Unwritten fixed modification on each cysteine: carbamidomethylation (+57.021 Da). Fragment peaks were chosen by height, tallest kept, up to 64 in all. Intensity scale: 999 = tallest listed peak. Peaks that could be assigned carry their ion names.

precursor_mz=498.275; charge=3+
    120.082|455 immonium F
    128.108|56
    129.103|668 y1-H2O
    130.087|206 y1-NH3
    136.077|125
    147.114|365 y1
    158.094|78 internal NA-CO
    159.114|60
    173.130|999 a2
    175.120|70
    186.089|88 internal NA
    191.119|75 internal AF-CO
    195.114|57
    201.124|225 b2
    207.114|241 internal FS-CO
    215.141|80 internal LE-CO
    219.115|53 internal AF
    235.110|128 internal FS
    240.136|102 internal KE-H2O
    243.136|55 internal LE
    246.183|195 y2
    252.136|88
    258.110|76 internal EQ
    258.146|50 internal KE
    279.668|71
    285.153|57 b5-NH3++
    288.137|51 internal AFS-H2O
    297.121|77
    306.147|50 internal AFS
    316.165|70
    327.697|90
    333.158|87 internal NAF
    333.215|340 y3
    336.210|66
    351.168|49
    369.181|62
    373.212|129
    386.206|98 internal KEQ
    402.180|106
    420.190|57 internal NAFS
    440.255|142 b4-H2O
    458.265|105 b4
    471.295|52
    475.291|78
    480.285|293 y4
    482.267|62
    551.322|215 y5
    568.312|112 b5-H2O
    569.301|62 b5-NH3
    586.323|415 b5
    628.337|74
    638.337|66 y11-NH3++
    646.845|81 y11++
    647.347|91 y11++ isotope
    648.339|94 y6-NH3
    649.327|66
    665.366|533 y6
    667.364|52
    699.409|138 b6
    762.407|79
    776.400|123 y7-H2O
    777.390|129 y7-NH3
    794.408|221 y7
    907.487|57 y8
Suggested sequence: SLKEQLENAFSVK
Posterior probability: 99%
Modifications: none
Molecular formula: C66H109N17O22
Theoretical neutral mass: 1491.7933 Da
Backbone bonds with an ion: 10 of 12
Neutral mass: 1491.803 Da

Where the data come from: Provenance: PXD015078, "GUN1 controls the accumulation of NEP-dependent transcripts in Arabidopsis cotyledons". The sample under study is from Arabidopsis thaliana. Recorded for this sample: strain: Col-0; genotype: wild type; material: seedlings (cotyledons); treatment: lincomycin; time: 6 days after sowing; extract: soluble protein fraction. Protein cleavage by trypsin. Source instrument: Q Exactive.